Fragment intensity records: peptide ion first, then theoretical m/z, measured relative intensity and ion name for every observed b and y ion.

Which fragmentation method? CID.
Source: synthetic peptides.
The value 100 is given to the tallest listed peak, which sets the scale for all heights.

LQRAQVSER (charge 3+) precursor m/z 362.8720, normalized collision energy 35
175.119	5	y1
196.100	2	y3²⁺
199.629	2	b3²⁺
235.148	3	b4²⁺
242.150	8	b2
245.635	4	y4²⁺
299.177	12	b5²⁺
304.162	5	y2
309.664	1	y5²⁺
345.182	7	y6²⁺
348.711	7	b6²⁺
391.194	30	y3
392.227	7	b7²⁺
398.251	3	b3
423.233	83	y7²⁺
456.749	2	b8²⁺
469.288	2	b4
487.262	100	y8²⁺
490.262	23	y4
597.347	6	b5
618.321	1	y5
689.358	2	y6
696.415	1	b6
783.447	1	b7

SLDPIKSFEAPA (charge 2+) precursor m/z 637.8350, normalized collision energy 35
187.108	20	y2
201.123	3	b2
258.145	6	y3
316.150	9	b3
327.695	1	b6²⁺
371.211	1	b7²⁺
375.195	1	y7²⁺
387.187	1	y4
413.203	1	b4
444.745	1	b8²⁺
480.263	10	y9²⁺
509.266	1	b9²⁺
526.287	3	b5
534.256	1	y5
537.777	13	y10²⁺
544.785	4	b10²⁺
593.311	18	b11²⁺
621.288	3	y6
654.382	2	b6
741.414	1	b7
749.383	3	y7
862.467	1	y8
888.483	5	b8
959.520	19	y9
1017.525	16	b9
1074.547	9	y10
1088.562	100	b10

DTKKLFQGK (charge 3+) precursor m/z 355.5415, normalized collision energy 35
147.113	33	y1
173.092	10	b3²⁺
204.134	18	y2
217.082	17	b2
237.140	4	b4²⁺
240.134	27	y4²⁺
293.682	28	b5²⁺
296.676	52	y5²⁺
332.193	55	y3
345.177	18	b3
360.724	37	y6²⁺
367.216	12	b6²⁺
424.771	100	y7²⁺
431.245	21	b7²⁺
459.756	47	b8²⁺
473.272	21	b4
475.295	94	y8²⁺
479.261	62	y4
586.356	4	b5
592.345	23	y5
720.440	13	y6
733.424	2	b6